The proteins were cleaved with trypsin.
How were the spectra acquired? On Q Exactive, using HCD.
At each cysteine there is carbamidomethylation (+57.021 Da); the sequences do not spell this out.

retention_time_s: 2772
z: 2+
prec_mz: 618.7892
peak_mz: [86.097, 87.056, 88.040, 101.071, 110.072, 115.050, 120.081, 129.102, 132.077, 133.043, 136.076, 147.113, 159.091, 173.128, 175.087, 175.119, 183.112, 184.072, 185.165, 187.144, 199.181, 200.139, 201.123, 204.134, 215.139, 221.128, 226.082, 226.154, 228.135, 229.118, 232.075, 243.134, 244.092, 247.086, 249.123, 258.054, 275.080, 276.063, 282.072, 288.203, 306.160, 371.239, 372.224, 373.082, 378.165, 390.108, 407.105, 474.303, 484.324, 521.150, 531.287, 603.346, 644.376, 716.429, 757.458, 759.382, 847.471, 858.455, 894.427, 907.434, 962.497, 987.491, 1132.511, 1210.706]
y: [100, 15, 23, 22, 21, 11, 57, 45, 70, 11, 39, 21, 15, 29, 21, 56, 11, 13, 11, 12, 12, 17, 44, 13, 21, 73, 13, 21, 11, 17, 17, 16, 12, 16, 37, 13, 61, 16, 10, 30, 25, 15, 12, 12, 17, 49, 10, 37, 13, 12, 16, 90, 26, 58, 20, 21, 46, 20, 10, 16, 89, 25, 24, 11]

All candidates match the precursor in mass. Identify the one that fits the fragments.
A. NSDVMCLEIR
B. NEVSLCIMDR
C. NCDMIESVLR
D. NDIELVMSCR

Which one? C, NCDMIESVLR.

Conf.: 0.99
Fragment annotation: 175.119 y1 | 288.203 y2 | 474.303 y4 | 603.346 y5 | 716.429 y6 | 847.471 y7 | 962.497 y8 | 275.080 b2 | 390.108 b3 | 521.150 b4 | 258.054 b2-NH3 | 373.082 b3-NH3 | 87.056 a1 | 247.086 a2 | 407.105 internal-CDM | 86.097 immonium L/I | 88.040 immonium D | 133.043 immonium C(cam)